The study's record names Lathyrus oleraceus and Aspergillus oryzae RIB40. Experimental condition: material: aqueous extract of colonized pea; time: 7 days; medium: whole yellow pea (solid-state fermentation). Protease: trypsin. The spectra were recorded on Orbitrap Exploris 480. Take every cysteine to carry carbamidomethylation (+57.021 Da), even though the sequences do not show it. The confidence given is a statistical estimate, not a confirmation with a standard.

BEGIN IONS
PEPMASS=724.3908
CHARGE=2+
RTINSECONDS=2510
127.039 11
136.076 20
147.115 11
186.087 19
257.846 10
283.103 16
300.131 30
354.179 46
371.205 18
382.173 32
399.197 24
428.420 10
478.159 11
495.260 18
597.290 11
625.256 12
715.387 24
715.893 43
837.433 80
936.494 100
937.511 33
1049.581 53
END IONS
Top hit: QGNVIVGSITTSSGK, 0.90
Molecular formula: C60H106N18O23; Calculated mass: 1446.7678 Da; Error: -0.5 ppm; Intensity explained: 67%; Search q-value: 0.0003; Source protein: DNA, SC011 (AO090011000198, Q2U128); Protein's organism: Aspergillus oryzae; Neutral mass: 1446.767 Da; Residues whose order the peaks leave open: Q1-G2, G7-G14
Peaks accounted for: 147.115 y1 | 837.433 y9 | 936.494 y10 | 1049.581 y11 | 186.087 b2 | 300.131 b3 | 399.197 b4 | 283.103 b3-NH3 | 382.173 b4-NH3 | 495.260 b5-NH3 | 371.205 a4 | 715.387 parent-H2O^2+